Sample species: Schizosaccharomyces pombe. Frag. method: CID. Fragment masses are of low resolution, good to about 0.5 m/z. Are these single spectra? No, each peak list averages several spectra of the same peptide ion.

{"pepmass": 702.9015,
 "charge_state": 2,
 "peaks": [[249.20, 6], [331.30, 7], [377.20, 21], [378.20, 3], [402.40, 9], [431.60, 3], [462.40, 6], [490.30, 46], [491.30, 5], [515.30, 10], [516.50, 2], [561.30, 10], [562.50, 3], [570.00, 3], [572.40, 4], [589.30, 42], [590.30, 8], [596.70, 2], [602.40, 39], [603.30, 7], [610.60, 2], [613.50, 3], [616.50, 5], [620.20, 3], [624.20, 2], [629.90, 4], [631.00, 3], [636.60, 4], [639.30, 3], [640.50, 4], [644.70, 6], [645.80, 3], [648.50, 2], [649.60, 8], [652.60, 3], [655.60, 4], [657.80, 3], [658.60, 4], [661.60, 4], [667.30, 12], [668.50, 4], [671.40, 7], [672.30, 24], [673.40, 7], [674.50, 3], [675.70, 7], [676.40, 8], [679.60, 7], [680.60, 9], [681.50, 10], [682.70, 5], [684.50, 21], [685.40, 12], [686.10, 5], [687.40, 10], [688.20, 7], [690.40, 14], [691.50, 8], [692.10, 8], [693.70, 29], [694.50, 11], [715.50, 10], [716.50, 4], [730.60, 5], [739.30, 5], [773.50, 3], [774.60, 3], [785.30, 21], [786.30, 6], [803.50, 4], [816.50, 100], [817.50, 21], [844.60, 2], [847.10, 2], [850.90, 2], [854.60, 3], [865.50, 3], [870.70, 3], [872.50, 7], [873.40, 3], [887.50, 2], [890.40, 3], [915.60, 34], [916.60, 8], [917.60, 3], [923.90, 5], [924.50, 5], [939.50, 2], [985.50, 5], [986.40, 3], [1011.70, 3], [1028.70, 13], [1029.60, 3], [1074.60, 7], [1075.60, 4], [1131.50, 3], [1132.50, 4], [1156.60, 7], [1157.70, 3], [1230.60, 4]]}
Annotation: y3 +GVR = 331.30, y5 +LA = 515.30, y6 +S = 602.40, y7 +I = 715.50, y8 +T = 816.50, y9 +V = 915.60, y10 +L = 1028.70, b2 +Q(pyro)H = 249.20, b3 +Q = 377.20, b4 +L = 490.30, b5 +V = 589.30, b6 +T = 690.40, b7 +I = 803.50, b10 +SLA = 1074.60, y10-NH3 = 1011.70, b5-NH3 = 572.40, b6-H2O = 672.30, b8-H2O = 872.50, b9-H2O = 985.50, a5 = 561.30, y4 or b7++ = 402.40, prec-H2O++ = 693.70, b3 13C = 378.20, b4 13C = 491.30, b5 13C = 590.30, y6 13C = 603.30, b6 13C = 691.50, y7 13C = 716.50, y8 13C = 817.50, y9 13C = 916.60, b9-H2O 13C = 986.40, y10 13C = 1029.60, b10 13C = 1075.60
What it could be:
#1 Q(pyro)HQLVTISLAGVR: secure
Theoretical neutral mass: 1403.7885 Da
Bonds covered: 8 of 12
Source protein: Staphylococcal nuclease domain-containing protein 1 (snd1, Q9Y7U7)
Stretches of unproven order: Q1-H2, L9-A10, G11-R13